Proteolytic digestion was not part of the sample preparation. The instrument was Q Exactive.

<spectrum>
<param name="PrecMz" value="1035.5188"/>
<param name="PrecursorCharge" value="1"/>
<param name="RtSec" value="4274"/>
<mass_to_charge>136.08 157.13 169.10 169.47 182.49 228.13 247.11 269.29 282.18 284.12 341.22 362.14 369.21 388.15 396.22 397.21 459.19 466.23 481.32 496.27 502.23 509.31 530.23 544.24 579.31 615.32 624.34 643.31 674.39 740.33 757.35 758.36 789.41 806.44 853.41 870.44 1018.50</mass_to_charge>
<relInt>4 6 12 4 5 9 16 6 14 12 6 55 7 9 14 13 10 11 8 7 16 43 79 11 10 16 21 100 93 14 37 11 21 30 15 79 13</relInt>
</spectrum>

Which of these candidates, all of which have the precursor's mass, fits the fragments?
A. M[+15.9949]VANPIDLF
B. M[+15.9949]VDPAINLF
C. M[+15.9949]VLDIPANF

B.

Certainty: 99%
Fragment annotation: 643.31 is b6, 674.39 is y6, 530.23 is b5, 870.44 is b8, 362.14 is b3, 509.31 is int. PAINL, 757.35 is b7, 806.44 is b8-CH4SO, 789.41 is y7, 502.23 is a5, 247.11 is b2, 615.32 is a6, 853.41 is b8-NH3, 282.18 is int. PAI, 740.33 is b7-NH3, 396.22 is int. PAIN, 397.21 is int. DPAI, 1018.50 is precursor-NH3, 284.12 is int. DPA, 169.10 is int. PA, 466.23 is b5-CH4SO, 579.31 is b6-CH4SO, 459.19 is b4, 228.13 is int. IN